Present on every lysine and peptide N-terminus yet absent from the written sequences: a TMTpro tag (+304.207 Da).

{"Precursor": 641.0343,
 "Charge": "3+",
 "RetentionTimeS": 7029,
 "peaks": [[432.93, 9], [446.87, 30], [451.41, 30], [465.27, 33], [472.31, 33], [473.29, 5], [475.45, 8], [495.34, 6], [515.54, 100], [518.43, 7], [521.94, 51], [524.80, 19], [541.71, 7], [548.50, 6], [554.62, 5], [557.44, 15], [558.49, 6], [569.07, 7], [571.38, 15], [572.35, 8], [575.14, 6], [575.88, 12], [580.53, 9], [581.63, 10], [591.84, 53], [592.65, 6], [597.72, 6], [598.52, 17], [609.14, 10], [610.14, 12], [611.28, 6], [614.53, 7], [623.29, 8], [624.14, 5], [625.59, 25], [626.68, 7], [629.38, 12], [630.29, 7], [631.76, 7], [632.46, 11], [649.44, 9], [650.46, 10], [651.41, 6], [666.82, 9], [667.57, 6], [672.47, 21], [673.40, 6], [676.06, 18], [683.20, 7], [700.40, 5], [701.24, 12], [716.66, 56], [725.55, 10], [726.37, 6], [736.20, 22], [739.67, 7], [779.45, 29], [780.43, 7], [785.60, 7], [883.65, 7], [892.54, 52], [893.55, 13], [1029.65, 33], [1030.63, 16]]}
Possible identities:
  SWSNIPFITVPLSR - 90%
Modifications: only the fixed ones
Matched intensity: 44%
Backbone bonds with an ion: 6 of 13
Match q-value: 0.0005
Observed mass: 1920.081 Da
Ions assigned:
515.54  y9++
716.66  b10-H2O++
892.54  b5
1029.65  y9
472.31  y4
779.45  b4
625.59  b8++
672.47  y6
676.06  b9++
1030.63  y9 M+1
571.38  y5
893.55  b5 M+1
725.55  b10++
780.43  b4 M+1
785.60  y7
673.40  y6 M+1
473.29  y4 M+1

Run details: Source organism: Homo sapiens. Recorded for this sample: strain: HEK293T; material: cultured cells; extract: AHA-labelled newly synthesized proteins, streptavidin enrichment. Peptides were produced with trypsin as the protease. Spectra were recorded on Orbitrap Fusion Lumos using CID fragmentation. Fragments were measured at unit resolution, so match them within 0.5 m/z.